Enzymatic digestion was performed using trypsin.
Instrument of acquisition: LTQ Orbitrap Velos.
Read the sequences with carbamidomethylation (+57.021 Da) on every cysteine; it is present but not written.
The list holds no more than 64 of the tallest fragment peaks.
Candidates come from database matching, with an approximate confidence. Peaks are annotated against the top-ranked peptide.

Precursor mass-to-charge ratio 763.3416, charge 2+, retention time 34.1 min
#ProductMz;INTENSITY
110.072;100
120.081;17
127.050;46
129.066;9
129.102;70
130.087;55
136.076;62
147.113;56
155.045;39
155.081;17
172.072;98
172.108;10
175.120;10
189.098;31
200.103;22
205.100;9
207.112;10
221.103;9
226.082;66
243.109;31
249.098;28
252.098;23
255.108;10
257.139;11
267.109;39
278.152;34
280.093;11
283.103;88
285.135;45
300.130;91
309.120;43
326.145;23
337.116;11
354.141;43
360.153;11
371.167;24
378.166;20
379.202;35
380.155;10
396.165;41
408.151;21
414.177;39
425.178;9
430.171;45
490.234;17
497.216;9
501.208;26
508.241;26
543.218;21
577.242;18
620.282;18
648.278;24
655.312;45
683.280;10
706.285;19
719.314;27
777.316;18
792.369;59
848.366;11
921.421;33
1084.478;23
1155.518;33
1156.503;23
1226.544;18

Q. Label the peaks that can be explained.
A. 110.072 [Imm-H]; 120.081 [Imm-F]; 129.102 [y1-H2O]; 130.087 [y1-NH3]; 136.076 [Imm-Y]; 147.113 [y1]; 155.045 [b2-NH3]; 172.072 [b2]; 172.108 [internal-QA-CO]; 200.103 [internal-QA]; 243.109 [internal-NQ]; 249.098 [internal-EH-H2O]; 257.139 [internal-HF-CO]; 267.109 [internal-EH]; 278.152 [y2]; 283.103 [b3-NH3]; 285.135 [internal-HF]; 300.130 [b3]; 354.141 [b4-NH3]; 360.153 [internal-FET-H2O]; 371.167 [b4]; 378.166 [internal-FET]; 379.202 [y3]; 396.165 [internal-EHF-H2O]; 414.177 [internal-EHF]; 425.178 [b5-NH3]; 430.171 [internal-YEH]; 490.234 [y4-H2O]; 501.208 [b9-NH3++]; 508.241 [y4]; 543.218 [internal-EHFE]; 577.242 [internal-YEHF]; 655.312 [y5]; 792.369 [y6]; 921.421 [y7]; 1084.478 [y8]; 1155.518 [y9]; 1226.544 [y10]

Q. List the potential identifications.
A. GNQAAYEHFETMK (confidence 99%)

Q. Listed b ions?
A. b2, b3 and b4.